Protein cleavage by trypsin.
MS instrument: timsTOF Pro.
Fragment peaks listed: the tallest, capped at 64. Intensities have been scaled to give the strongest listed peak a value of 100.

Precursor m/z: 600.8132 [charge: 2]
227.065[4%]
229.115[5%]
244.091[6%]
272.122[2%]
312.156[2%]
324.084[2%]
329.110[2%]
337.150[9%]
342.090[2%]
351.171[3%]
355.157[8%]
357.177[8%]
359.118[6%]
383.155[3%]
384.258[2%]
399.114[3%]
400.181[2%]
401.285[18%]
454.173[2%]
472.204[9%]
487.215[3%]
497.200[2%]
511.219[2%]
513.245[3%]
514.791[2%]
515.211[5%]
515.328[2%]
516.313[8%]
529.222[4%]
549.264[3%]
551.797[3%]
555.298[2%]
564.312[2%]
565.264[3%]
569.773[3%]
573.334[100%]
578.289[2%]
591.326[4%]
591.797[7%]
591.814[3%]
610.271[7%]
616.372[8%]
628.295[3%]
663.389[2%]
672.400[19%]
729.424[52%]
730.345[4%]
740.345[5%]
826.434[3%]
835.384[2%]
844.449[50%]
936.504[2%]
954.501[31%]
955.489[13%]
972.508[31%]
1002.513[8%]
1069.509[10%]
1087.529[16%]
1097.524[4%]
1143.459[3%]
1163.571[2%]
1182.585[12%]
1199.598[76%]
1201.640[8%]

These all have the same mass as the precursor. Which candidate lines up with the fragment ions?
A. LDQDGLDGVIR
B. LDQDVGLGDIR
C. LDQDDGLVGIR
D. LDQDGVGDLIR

Candidate D, LDQDGVGDLIR.

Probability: 99%
Fragment annotation:
ion	m/z
b2	229.115
int. DQ	244.091
int. DGV	272.122
b3	357.177
int. DQD	359.118
y3-NH3	384.258
int. QDGV	400.181
y3	401.285
b4	472.204
b5-H2O	511.219
y4	516.313
b5	529.222
y5	573.334
prec-H2O^2	591.814
b6	628.295
y6	672.400
y7	729.424
y8-H2O	826.434
y8	844.449
y9-H2O	954.501
y9-NH3	955.489
y9	972.508
y10	1087.529